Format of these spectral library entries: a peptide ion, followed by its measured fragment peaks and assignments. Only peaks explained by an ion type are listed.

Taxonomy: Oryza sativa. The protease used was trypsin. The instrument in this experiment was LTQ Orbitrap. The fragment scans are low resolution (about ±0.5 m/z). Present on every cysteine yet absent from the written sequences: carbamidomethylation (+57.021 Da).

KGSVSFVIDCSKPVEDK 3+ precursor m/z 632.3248
262.25/26% y2
606.27/9% b6
705.29/28% b7
706.31/7% b7 13C
817.51/43% b15++
855.58/21% y15++
883.93/100% y16++
933.51/15% b9
934.39/10% b9 13C
962.39/9% y8
1077.37/11% y9
ID confidence: secure

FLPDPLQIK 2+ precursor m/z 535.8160
261.09/22% b2
405.85/94% y7++
501.14/15% y4
598.33/26% y5
713.31/10% y6
810.54/100% y7
811.53/57% y7 13C
ID confidence: secure